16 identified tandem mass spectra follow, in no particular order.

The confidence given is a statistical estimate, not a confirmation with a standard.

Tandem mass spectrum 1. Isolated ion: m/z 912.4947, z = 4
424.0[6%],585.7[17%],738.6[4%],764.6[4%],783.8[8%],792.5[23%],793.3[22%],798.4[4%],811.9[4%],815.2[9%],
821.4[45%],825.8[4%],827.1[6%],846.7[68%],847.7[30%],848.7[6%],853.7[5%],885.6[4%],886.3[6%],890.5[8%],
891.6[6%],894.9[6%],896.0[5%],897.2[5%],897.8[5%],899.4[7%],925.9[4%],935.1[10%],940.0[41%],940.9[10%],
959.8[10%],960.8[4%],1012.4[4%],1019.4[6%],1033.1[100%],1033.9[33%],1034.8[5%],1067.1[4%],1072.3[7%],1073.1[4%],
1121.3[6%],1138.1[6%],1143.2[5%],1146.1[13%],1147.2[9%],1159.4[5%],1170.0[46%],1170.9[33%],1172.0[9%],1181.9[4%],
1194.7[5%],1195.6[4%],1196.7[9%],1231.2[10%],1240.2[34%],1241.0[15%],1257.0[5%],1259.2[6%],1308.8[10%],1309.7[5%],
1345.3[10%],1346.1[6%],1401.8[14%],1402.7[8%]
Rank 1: GKPILESAIIVHYIDEVWPETSPLLPQDAFLR
ID confidence: 90%
Precursor mass error: +1.4 ppm
Residues whose order the peaks leave open: G1-D15, E16-V17, W18-T21, P23-L24, P26-R32
Ion assignments:
846.7	y(7)
424.0	y(7)^2
959.8	y(8)
1170.0	y(10)
585.7	y(10)^2
1257.0	y(11)
825.8	b(15)^2
940.0	b(17)^2
792.5	y(14)^2 or b(21)-NH3^3
847.7	y(7) 13C
960.8	y(8) 13C
1170.9	y(10) 13C

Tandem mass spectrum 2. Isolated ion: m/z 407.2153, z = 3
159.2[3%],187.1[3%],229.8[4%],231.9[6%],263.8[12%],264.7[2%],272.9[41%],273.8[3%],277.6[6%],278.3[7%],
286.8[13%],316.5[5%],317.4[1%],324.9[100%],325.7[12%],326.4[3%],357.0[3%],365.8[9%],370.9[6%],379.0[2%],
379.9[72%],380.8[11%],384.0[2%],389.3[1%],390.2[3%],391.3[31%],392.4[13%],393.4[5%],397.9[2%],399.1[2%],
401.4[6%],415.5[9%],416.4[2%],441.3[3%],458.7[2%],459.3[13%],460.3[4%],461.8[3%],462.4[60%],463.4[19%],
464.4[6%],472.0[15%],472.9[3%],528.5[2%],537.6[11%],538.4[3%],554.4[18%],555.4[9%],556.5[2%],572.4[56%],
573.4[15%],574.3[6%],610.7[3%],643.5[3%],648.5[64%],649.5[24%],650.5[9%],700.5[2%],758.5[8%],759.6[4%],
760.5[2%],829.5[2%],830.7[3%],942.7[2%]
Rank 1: SHFSIWALMK
ID confidence: 99%
Precursor mass error: +1.7 ppm
Residues whose order the peaks leave open: S1-S4
Ion assignments:
278.3	y(2)
391.3	y(3)
462.4	y(4)
231.9	y(4)^2
648.5	y(5)
324.9	y(5)^2
459.3	b(4)
572.4	b(5)
286.8	b(5)^2
758.5	b(6)
379.9	b(6)^2
829.5	b(7)
415.5	b(7)^2
472.0	b(8)^2
537.6	b(9)^2
441.3	b(4)-H2O
554.4	b(5)-H2O
159.2	imm(W)
460.3	b(4) 13C
463.4	y(4) 13C
573.4	b(5) 13C
649.5	y(5) 13C
759.6	b(6) 13C

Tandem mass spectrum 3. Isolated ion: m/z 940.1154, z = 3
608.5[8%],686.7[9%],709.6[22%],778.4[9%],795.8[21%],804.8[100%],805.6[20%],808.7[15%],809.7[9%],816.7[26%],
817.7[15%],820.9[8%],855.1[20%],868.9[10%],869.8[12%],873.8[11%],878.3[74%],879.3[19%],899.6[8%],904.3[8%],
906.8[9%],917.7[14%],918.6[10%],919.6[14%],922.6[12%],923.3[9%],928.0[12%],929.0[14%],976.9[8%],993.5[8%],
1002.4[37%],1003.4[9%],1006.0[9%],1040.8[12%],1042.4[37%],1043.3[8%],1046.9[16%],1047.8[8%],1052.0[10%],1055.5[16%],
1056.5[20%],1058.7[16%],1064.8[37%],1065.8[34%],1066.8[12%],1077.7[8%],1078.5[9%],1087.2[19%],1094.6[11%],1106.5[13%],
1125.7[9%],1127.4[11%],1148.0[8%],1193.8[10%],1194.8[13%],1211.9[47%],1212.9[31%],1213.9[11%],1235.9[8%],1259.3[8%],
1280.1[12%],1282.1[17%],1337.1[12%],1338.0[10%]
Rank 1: DKYYFVTFFPTGGTEQEVTSM[+15.9949]INK
ID confidence: 90%
Precursor mass error: +1.3 ppm
Residues whose order the peaks leave open: D1-V6, P10-T14, Q16-E17, S20-K24
Ion assignments:
608.5	y(5)
709.6	y(6)
808.7	y(7)
1065.8	y(9)
1194.8	y(10)
804.8	y(15)^2
878.3	y(16)^2
1002.4	y(18)^2
816.7	b(6)
917.7	b(7)
1064.8	b(8)
1211.9	b(9)
1193.8	b(9)-H2O
809.7	y(7) 13C
817.7	b(6) 13C
918.6	b(7) 13C
1066.8	y(9) 13C
1212.9	b(9) 13C

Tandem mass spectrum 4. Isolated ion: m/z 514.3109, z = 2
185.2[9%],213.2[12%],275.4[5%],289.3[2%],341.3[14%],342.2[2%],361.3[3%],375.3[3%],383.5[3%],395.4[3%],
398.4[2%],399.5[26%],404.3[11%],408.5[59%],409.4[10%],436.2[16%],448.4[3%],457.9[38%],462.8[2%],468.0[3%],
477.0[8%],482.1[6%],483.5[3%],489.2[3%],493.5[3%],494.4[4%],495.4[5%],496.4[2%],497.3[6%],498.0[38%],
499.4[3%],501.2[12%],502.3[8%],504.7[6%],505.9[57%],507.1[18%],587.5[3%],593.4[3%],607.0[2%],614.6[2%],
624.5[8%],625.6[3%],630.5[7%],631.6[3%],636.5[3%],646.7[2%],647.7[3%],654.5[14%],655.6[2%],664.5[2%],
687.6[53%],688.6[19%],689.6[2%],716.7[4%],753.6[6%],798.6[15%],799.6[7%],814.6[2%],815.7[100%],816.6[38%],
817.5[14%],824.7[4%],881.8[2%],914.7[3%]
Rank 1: LVQGLLEAGK
ID confidence: 99%
Precursor mass error: -0.1 ppm
Residues whose order the peaks leave open: G9-K10
Ion assignments:
275.4	y(3)
404.3	y(4)
630.5	y(6)
687.6	y(7)
815.7	y(8)
408.5	y(8)^2
914.7	y(9)
457.9	y(9)^2
213.2	b(2)
341.3	b(3)
398.4	b(4)
624.5	b(6)
753.6	b(7)
824.7	b(8)
499.4	y(5)-H2O
798.6	y(8)-NH3
399.5	y(8)-H2O^2
493.5	b(5)-H2O
494.4	b(5)-NH3
185.2	a(2)
625.6	b(6) 13C
631.6	y(6) 13C
688.6	y(7) 13C
799.6	y(8)-NH3 13C
816.6	y(8) 13C

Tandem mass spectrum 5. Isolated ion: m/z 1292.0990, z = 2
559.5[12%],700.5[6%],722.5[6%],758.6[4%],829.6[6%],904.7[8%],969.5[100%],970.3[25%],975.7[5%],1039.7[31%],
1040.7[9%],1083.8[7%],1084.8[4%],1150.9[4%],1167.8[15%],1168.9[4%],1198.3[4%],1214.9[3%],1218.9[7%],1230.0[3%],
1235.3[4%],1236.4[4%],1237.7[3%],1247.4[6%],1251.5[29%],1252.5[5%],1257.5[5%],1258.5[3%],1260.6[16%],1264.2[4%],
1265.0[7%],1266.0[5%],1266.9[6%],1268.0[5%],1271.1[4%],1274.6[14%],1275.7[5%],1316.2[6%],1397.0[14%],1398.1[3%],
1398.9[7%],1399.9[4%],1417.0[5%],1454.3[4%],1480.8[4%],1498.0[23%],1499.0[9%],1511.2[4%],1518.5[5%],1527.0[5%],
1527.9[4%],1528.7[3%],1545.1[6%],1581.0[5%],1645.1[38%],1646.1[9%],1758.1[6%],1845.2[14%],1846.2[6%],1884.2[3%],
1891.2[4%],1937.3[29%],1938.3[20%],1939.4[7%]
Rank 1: QGLNYYSIFTNDQPIESYM[+15.9949]AGR
ID confidence: 90%
Precursor mass error: +3.4 ppm
Residues whose order the peaks leave open: Q1-Y6, N11-D12, P14-I15, S17-R22
Ion assignments:
700.5	y(6)
829.6	y(7)
1039.7	y(9)
1167.8	y(10)
1397.0	y(12)
1498.0	y(13)
1645.1	y(14)
1758.1	y(15)
1845.2	y(16)
1417.0	b(12)
1545.1	b(13)
1884.2	b(16)
1150.9	y(10)-NH3
559.5	b(5)-NH3
722.5	b(6)-NH3
1398.9	b(12)-H2O
1527.0	b(13)-H2O
1040.7	y(9) 13C
1168.9	y(10) 13C
1398.1	y(12) 13C
1499.0	y(13) 13C
1646.1	y(14) 13C
1846.2	y(16) 13C

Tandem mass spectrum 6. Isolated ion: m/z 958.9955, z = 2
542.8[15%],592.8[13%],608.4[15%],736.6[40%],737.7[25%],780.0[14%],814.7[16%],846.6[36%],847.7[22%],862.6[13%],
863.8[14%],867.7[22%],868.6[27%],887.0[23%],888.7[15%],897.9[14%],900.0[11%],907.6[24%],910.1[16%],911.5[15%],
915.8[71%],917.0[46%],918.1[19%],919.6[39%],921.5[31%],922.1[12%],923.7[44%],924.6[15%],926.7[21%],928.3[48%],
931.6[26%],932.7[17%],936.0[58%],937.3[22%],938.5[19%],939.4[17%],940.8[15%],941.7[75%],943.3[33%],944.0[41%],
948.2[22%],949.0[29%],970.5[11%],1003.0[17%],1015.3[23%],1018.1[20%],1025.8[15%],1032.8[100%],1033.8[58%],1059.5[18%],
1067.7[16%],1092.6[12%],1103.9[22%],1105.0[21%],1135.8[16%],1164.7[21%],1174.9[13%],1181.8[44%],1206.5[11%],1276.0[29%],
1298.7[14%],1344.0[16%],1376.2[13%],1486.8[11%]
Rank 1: ANNAATVTAAPAQPPPPSNK
ID confidence: 90%
Precursor mass error: +0.7 ppm
Residues whose order the peaks leave open: N2-V7, P11-Q13, P14-K20
Ion assignments:
736.6	y(7)
1032.8	y(10)
1103.9	y(11)
1174.9	y(12)
1276.0	y(13)
923.7	y(19)^2
814.7	b(9)
1181.8	b(13)
867.7	b(10)-H2O
868.6	b(10)-NH3
1164.7	b(13)-NH3
1025.8	a(12)
737.7	y(7) 13C
1033.8	y(10) 13C

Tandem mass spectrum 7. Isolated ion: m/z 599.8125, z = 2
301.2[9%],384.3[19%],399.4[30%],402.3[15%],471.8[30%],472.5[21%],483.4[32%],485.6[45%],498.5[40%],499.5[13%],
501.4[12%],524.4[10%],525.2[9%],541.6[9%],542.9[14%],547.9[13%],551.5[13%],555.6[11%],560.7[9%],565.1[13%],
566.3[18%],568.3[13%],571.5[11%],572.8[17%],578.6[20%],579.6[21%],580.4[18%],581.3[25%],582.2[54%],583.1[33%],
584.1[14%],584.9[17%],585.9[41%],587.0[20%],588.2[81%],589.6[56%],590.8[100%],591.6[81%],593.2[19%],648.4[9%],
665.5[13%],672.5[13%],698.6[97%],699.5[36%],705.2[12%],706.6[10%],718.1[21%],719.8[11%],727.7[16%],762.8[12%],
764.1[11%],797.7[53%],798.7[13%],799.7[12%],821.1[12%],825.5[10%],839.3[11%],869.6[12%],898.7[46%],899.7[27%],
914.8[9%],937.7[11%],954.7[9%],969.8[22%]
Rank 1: NDATVTVVHSR
ID confidence: 99%
Precursor mass error: +0.2 ppm
Residues whose order the peaks leave open: N1-D2, T6-V7, S10-R11
Ion assignments:
399.4	y(3)
498.5	y(4)
698.6	y(6)
797.7	y(7)
898.7	y(8)
969.8	y(9)
485.6	y(9)^2
301.2	b(3)
402.3	b(4)
501.4	b(5)
937.7	b(9)
384.3	b(4)-H2O
483.4	b(5)-H2O
590.8	parent-H2O^2
499.5	y(4) 13C
699.5	y(6) 13C
798.7	y(7) 13C
899.7	y(8) 13C

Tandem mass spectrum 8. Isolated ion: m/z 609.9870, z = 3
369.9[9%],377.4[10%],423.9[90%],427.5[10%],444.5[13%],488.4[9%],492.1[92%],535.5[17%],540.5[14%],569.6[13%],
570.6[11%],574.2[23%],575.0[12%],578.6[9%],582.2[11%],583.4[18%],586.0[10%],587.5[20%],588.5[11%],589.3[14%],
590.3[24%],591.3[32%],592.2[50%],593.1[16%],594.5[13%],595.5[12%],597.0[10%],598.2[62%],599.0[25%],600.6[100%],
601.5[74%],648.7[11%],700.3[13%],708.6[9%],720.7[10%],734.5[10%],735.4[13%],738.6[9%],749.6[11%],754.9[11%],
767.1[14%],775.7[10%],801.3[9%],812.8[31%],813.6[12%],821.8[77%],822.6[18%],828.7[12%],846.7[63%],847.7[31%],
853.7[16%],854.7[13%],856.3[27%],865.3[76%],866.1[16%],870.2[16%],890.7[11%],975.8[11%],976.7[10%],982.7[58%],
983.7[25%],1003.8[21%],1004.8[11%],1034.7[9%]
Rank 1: VSGRPQLDEPTIDVSSK
ID confidence: 99%
Precursor mass error: +1.0 ppm
Residues whose order the peaks leave open: G3-L7, D13-K17
Ion assignments:
535.5	y(5)
648.7	y(6)
749.6	y(7)
846.7	y(8)
423.9	y(8)^2
975.8	y(9)
488.4	y(9)^2
821.8	y(15)^2
865.3	y(16)^2
738.6	b(7)
369.9	b(7)^2
853.7	b(8)
427.5	b(8)^2
982.7	b(9)
492.1	b(9)^2
540.5	b(10)^2
591.3	b(11)^2
847.7	y(8) 13C
983.7	b(9) 13C

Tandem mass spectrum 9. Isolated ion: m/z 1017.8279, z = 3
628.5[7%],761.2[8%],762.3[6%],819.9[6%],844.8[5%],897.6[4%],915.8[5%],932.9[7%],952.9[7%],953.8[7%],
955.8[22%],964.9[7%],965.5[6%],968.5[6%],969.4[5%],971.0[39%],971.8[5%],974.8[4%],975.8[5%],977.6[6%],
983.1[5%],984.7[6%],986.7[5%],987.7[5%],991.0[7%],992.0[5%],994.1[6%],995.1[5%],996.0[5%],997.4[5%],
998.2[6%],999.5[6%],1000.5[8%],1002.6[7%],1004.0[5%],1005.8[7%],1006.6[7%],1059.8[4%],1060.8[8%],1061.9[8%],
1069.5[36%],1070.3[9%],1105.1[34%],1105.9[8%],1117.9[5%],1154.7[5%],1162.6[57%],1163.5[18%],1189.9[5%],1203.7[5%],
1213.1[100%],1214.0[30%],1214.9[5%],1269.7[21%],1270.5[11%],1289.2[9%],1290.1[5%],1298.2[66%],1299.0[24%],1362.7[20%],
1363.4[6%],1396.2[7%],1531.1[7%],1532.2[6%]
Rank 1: AAWEGLTDASDADLIAEQEIWAATHPAAK
ID confidence: 90%
Precursor mass error: -0.1 ppm
Residues whose order the peaks leave open: A1-S10, D11-K29
Ion assignments:
1002.6	b(10)

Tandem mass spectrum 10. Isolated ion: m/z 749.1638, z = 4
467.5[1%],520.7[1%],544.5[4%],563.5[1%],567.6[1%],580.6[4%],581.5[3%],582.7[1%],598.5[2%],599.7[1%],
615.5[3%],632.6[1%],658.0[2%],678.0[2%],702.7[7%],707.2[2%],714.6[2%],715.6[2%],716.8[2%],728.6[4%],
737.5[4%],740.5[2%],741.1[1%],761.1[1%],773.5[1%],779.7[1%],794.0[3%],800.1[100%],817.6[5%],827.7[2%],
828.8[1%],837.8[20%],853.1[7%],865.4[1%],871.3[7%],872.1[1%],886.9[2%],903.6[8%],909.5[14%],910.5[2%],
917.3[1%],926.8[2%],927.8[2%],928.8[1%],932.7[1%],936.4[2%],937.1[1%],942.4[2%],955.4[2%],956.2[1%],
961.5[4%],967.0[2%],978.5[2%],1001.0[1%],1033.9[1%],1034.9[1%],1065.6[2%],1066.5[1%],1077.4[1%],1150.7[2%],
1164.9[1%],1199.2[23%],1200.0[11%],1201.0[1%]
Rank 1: LGVNTIPGIEEVNIFKDDIVLHFVSPK
ID confidence: 90%
Precursor mass error: -0.4 ppm
Residues whose order the peaks leave open: L1-I6, P7-K27
Ion assignments:
598.5	b(6)
909.5	y(8)-NH3
910.5	y(8)-NH3 13C

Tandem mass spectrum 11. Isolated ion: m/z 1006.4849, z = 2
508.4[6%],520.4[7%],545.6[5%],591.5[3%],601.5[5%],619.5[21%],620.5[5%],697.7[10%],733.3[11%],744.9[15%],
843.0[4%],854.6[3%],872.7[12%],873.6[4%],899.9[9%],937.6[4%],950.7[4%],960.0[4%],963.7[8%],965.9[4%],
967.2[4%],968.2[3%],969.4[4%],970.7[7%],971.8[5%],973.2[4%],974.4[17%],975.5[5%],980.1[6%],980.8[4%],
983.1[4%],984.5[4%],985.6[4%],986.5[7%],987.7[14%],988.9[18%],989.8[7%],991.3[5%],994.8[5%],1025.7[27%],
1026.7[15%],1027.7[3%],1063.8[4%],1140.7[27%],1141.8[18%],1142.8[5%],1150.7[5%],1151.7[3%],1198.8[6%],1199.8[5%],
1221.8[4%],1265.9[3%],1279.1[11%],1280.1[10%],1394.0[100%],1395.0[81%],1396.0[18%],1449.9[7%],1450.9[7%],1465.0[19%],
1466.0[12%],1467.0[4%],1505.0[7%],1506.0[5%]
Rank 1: VDLGYAPGVDPSFGEPTYK
ID confidence: 90%
Precursor mass error: -1.1 ppm
Residues whose order the peaks leave open: V1-D2, L3-Y5, P7-V9, P11-E15, P16-K19
Ion assignments:
508.4	y(4)
1025.7	y(9)
1140.7	y(10)
1394.0	y(13)
697.7	y(13)^2
1465.0	y(14)
733.3	y(14)^2
899.9	y(17)^2
619.5	b(6)
872.7	b(9)
987.7	b(10)
1505.0	b(15)
1221.8	y(11)-H2O
601.5	b(6)-H2O
854.6	b(9)-H2O
591.5	a(6)
873.6	b(9) 13C
1026.7	y(9) 13C
1141.8	y(10) 13C
1395.0	y(13) 13C
1466.0	y(14) 13C
1506.0	b(15) 13C

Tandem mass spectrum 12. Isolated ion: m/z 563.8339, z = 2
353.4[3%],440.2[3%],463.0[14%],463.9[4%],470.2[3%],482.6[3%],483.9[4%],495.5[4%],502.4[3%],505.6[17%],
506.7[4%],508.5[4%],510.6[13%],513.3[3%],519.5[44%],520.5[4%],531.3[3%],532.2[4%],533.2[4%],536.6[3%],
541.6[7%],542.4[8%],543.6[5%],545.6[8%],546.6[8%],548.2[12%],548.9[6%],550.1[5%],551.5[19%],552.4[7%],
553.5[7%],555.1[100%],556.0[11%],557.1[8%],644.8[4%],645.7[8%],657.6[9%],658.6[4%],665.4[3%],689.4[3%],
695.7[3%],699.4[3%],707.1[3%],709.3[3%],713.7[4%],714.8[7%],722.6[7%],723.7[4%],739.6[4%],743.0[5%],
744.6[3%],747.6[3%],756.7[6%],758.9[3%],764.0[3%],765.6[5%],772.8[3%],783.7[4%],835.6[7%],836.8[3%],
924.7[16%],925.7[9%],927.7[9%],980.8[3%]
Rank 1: EAGLVFHLLK
ID confidence: 95%
Precursor mass error: -1.2 ppm
Residues whose order the peaks leave open: E1-L4, H7-K10
Ion assignments:
510.6	y(4)
657.6	y(5)
756.7	y(6)
739.6	y(6)-NH3
353.4	b(4)-H2O
555.1	parent-H2O^2
658.6	y(5) 13C

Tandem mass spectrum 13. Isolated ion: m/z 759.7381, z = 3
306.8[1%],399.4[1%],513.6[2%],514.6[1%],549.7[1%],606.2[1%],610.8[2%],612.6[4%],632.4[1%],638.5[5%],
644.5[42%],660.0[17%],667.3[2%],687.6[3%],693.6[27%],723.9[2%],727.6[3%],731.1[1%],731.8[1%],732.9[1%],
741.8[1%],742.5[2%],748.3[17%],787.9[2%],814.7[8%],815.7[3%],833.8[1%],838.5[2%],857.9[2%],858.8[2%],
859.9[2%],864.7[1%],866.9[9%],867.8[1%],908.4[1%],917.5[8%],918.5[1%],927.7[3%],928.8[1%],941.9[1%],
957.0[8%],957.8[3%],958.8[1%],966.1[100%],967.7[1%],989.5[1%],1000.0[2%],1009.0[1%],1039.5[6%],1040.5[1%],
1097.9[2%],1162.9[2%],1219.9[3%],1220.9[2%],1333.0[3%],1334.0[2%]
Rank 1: EAFPTGTLHLIGLLSDGGVHSR
ID confidence: 99%
Precursor mass error: +0.5 ppm
Residues whose order the peaks leave open: E1-A2, F3-P4, G6-T7, L8-L13, G17-R22
Ion assignments:
612.6	y(6)
727.6	y(7)
814.7	y(8)
927.7	y(9)
787.9	y(15)^2
866.9	y(17)^2
917.5	y(18)^2
1039.5	y(20)^2
957.0	y(19)-H2O^2
1219.9	b(12)-H2O
1333.0	b(13)-H2O
723.9	b(14)-H2O^2
1000.0	b(20)-H2O^2
815.7	y(8) 13C
928.8	y(9) 13C
1220.9	b(12)-H2O 13C
1334.0	b(13)-H2O 13C

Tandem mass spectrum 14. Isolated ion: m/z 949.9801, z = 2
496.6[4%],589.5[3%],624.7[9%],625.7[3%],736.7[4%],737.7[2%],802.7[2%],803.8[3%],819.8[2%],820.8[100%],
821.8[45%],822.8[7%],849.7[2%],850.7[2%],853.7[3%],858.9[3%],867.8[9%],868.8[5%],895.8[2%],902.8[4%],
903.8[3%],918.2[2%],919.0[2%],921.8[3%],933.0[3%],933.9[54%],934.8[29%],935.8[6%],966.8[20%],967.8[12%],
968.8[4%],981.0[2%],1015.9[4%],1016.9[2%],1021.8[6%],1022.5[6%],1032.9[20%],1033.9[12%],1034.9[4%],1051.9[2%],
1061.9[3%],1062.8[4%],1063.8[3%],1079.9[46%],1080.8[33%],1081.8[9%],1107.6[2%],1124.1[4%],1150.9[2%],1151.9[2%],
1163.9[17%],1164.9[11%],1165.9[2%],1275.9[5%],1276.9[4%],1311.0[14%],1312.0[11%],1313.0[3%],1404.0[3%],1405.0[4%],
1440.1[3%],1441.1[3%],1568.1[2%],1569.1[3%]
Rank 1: LAM[+15.9949]QEFMVLPVGASSFR
ID confidence: 99%
Precursor mass error: +1.4 ppm
Residues whose order the peaks leave open: L1-M3, P10-V11, G12-A13, S14-R17
Ion assignments:
496.6	y(4)
624.7	y(6)
820.8	y(8)
933.9	y(9)
1032.9	y(10)
1163.9	y(11)
1311.0	y(12)
1440.1	y(13)
1568.1	y(14)
589.5	b(5)
736.7	b(6)
867.8	b(7)
966.8	b(8)
1079.9	b(9)
1275.9	b(11)
1404.0	b(13)
802.7	y(8)-H2O
803.8	y(8)-NH3
1015.9	y(10)-NH3
849.7	b(7)-H2O
850.7	b(7)-NH3
1061.9	b(9)-H2O
1062.8	b(9)-NH3
625.7	y(6) 13C
737.7	b(6) 13C
821.8	y(8) 13C
868.8	b(7) 13C
934.8	y(9) 13C
967.8	b(8) 13C
1016.9	y(10)-NH3 13C
1033.9	y(10) 13C
1063.8	b(9)-NH3 13C
1080.8	b(9) 13C
1164.9	y(11) 13C
1276.9	b(11) 13C
1312.0	y(12) 13C
1441.1	y(13) 13C
1569.1	y(14) 13C

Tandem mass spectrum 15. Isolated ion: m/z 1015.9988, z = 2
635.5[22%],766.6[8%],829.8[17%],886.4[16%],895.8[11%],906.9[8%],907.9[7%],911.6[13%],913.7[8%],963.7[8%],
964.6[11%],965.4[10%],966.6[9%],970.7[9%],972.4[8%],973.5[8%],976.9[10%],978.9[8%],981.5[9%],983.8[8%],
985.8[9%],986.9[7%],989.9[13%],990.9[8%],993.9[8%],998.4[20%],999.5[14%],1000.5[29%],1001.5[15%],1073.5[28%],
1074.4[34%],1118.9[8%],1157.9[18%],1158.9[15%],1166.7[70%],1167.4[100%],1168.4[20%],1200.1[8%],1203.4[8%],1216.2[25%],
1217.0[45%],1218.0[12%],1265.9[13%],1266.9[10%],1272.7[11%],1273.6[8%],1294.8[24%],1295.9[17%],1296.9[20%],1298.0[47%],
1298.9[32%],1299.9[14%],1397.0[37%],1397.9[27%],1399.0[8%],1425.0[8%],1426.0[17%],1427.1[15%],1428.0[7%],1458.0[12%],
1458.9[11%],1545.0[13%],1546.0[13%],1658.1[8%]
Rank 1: LFILSYHDEFMPYLDK
ID confidence: 90%
Precursor mass error: -1.4 ppm
Residues whose order the peaks leave open: L1-I3, P12-K16
Ion assignments:
635.5	y(5)
766.6	y(6)
913.7	y(7)
1157.9	y(9)
1294.8	y(10)
1458.0	y(11)
1545.0	y(12)
1658.1	y(13)
829.8	y(13)^2
989.9	b(8)
1118.9	b(9)
1265.9	b(10)
1397.0	b(11)
990.9	b(8) 13C
1158.9	y(9) 13C
1266.9	b(10) 13C
1295.9	y(10) 13C
1397.9	b(11) 13C
1458.9	y(11) 13C
1546.0	y(12) 13C

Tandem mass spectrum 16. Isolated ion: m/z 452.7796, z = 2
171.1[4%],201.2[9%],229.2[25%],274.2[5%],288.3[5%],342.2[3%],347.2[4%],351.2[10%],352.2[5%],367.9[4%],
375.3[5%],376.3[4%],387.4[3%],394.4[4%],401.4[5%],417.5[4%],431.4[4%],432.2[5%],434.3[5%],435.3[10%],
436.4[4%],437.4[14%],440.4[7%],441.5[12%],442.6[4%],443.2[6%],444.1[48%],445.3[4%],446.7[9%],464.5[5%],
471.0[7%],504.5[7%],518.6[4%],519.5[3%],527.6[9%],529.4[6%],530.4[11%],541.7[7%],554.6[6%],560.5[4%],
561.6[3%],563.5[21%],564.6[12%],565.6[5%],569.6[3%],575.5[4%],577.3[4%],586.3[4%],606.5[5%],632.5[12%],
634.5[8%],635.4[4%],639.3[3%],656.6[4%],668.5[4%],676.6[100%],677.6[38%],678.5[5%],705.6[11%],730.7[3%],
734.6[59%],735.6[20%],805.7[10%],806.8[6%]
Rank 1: VEIVLGFK
ID confidence: 99%
Precursor mass error: +1.9 ppm
Residues whose order the peaks leave open: G6-K8
Ion assignments:
351.2	y(3)
464.5	y(4)
563.5	y(5)
676.6	y(6)
805.7	y(7)
229.2	b(2)
342.2	b(3)
441.5	b(4)
554.6	b(5)
201.2	a(2)
444.1	parent-H2O^2
442.6	b(4) 13C
677.6	y(6) 13C
806.8	y(7) 13C

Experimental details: The sample derives from Selaginella moellendorffii. Co-fractionation mass spectrometry of a native protein extract from the spike moss Selaginella moellendorffii to discover conserved protein complexes. One extract from green tissue was separated by size exclusion chromatography and by a triple-column ion exchange series, and each fraction was analysed by LC-MS/MS. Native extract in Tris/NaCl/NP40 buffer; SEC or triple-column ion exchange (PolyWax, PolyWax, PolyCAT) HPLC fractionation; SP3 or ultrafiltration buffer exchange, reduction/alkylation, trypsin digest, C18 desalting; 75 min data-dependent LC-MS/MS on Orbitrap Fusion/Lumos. Protease: trypsin. What were the spectra measured on? Orbitrap Fusion Lumos. Expect fragment mass errors of up to 0.5 m/z.